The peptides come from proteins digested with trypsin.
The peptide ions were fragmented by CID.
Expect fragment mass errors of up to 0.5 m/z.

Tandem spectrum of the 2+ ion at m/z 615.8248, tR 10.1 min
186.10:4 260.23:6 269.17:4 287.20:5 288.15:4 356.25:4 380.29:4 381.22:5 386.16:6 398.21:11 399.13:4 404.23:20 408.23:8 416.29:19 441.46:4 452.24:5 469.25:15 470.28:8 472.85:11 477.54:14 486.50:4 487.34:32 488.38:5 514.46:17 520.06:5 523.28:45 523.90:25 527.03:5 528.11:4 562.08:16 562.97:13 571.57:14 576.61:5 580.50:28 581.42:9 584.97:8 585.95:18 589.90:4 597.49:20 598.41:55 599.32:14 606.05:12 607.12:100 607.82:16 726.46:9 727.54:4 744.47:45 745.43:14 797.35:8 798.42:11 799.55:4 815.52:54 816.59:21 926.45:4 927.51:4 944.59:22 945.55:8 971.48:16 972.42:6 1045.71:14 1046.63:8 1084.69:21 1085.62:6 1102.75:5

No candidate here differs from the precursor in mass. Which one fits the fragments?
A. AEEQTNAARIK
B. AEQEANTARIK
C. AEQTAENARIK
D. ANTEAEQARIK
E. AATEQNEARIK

D
Matching the b and y ions to the spectrum gives 9 for A, 10 for B, 10 for C, 16 for D and 9 for E.

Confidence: 99%
Matched peaks: b2+ at 186.10 | y2+ at 260.23 | b3-H2O+ at 269.17 | b3+ at 287.20 | b4-H2O+ at 398.21 | b4+ or y3+ at 416.29 | b5-H2O+ at 469.25 | y8++ at 472.85 | y4+ or b5+ at 487.34 | y9++ at 523.28 | y10-H2O++ at 571.57 | y10++ at 580.50 | b6-H2O+ or y5-NH3+ at 598.41 | precursor-H2O++ at 607.12 | b7-H2O+ or y6-H2O+ at 726.46 | y6+ at 744.47 | y6+ 13C at 745.43 | b8-H2O+ at 797.35 | b8-NH3+ at 798.42 | b8-NH3+ 13C at 799.55 | y7+ at 815.52 | y7+ 13C at 816.59 | y8-H2O+ at 926.45 | y8+ at 944.59 | y8+ 13C at 945.55 | b9+ at 971.48 | b9+ 13C at 972.42 | y9+ at 1045.71 | y9+ 13C at 1046.63 | b10+ at 1084.69 | b10+ 13C at 1085.62